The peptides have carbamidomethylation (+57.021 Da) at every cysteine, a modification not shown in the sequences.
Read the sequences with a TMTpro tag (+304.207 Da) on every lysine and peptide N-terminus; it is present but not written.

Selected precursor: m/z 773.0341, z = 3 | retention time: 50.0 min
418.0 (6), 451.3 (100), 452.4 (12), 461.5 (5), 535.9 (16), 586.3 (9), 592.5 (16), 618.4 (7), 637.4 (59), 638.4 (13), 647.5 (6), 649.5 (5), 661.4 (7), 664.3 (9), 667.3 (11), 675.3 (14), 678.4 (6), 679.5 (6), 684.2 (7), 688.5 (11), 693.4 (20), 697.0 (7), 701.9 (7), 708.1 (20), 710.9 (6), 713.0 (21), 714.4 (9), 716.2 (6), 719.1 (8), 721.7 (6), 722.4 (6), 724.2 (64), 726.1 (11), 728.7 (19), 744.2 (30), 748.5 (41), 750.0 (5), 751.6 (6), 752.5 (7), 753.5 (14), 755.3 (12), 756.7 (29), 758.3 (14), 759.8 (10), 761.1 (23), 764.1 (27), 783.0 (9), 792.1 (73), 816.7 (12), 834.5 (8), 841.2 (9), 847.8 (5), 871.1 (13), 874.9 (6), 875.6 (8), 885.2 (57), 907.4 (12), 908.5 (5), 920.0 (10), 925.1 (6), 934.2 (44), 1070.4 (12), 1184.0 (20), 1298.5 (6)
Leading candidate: ETEQDYLDSGS[+79.9663]AWK
Certainty: 0.85
Other contenders: ETEQDYLDS[+79.9663]GSAWK (0.15)
Positional isomers that this scan does not fully resolve.
Mods: phosphorylation on S11
Theoretical neutral mass: 2316.0808 Da
Precursor error: -0.2 ppm
Intensity explained: 51%
From protein: Sodium-coupled monocarboxylate transporter 2 (Slc5a12, Q49B93)
Position in protein: 566-579
Taxon: Mus musculus
Precursor neutral mass: 2316.080 Da
Identified fragments, assuming the first:
418.0 6 y5-98^2+
451.3 100 y1
452.4 12 y1 13C
461.5 5 y6-98^2+
535.9 16 none
586.3 9 none
592.5 16 b7^2+
618.4 7 none
637.4 59 y2
638.4 13 y2 13C
647.5 6 none
649.5 5 none
661.4 7 none
664.3 9 b3
667.3 11 none
675.3 14 none
678.4 6 none
679.5 6 none
684.2 7 none
688.5 11 none
693.4 20 b9^2+
697.0 7 y9-18^2+
701.9 7 none
708.1 20 none
710.9 6 none
713.0 21 b10-18^2+
714.4 9 y10-98^2+
716.2 6 none
719.1 8 none
721.7 6 none
722.4 6 none
724.2 64 none
726.1 11 none
728.7 19 none
744.2 30 none
748.5 41 none
750.0 5 none
751.6 6 none
752.5 7 none
753.5 14 none
755.3 12 none
756.7 29 b11-98^2+
758.3 14 none
759.8 10 none
761.1 23 none
764.1 27 none
783.0 9 none
792.1 73 b12-98^2+ or b4
816.7 12 none
834.5 8 y5-98
841.2 9 b12^2+
847.8 5 none
871.1 13 none
874.9 6 none
875.6 8 y4
885.2 57 b13-98^2+
907.4 12 b5
908.5 5 b5 13C
920.0 10 none
925.1 6 b13-18^2+
934.2 44 b13^2+
1070.4 12 b6
1184.0 20 none
1298.5 6 b8

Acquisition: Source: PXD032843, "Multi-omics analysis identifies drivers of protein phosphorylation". Material from Mus musculus was analysed. Urea lysis, reduction/alkylation, Lys-C/trypsin digestion, TMT16plex (heart, kidney) or TMT11plex (liver) labelling with pooled reference channel, Fe-NTA phosphopeptide enrichment; nanoLC on Orbitrap Eclipse/Lumos, SPS-MS3, FAIMS. Protease for the digest: Lys-C. Note that fragmentation was by CID. Fragment m/z values are accurate only to about 0.5.